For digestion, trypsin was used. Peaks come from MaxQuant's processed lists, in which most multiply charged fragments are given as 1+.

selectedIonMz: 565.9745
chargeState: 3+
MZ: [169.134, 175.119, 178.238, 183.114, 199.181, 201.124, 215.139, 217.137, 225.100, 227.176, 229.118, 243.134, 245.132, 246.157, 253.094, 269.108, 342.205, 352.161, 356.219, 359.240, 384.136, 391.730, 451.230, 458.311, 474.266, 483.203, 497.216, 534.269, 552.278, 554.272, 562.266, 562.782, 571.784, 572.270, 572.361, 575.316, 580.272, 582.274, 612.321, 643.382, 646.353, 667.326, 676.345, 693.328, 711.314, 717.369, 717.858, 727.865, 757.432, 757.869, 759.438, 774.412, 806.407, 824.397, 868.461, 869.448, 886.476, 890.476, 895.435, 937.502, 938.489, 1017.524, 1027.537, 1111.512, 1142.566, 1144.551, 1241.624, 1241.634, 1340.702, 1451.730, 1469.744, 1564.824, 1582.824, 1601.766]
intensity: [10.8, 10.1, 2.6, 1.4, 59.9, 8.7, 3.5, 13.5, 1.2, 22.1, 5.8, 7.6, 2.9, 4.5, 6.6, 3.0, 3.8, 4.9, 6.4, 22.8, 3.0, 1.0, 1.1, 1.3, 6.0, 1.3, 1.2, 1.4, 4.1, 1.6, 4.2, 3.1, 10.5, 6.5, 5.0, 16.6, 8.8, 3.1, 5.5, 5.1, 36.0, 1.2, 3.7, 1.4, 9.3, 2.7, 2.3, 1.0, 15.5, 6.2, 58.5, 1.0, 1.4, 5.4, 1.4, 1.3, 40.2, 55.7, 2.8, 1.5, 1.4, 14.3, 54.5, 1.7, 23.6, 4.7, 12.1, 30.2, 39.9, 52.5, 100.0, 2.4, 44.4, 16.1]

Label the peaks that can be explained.
y1 (175.119) | y2 (246.157) | y3 (359.240) | y4 (474.266) | y5 (575.316) | y6 (646.353) | y7 (759.438) | y8 (890.476) | y9 (1027.537) | y10 (1142.566) | y10++ (571.784) | y11 (1241.634) | y12 (1340.702) | y13 (1469.744) | y14 (1582.824) | b2 (227.176) | b3 (356.219) | y10-H2O++ (562.782) | y11-H2O++ (612.321) | y13-H2O (1451.730) | y14-H2O (1564.824) | a2 (199.181) | internal-EV-CO (201.124) | internal-LE-CO (215.139) | internal-ML-CO (217.137) | internal-DH-CO (225.100) | internal-EV (229.118) | internal-LE (243.134) | internal-ML (245.132) | internal-DH (253.094) | internal-HM (269.108) | internal-LEV (342.205) | internal-VDH (352.161) | internal-DHM (384.136) | internal-VVDH (451.230) | internal-VDHM (483.203) | internal-DHML (497.216)

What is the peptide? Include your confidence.
LLEVVDHMLATDIAR (secure)

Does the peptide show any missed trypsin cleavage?
None were missed.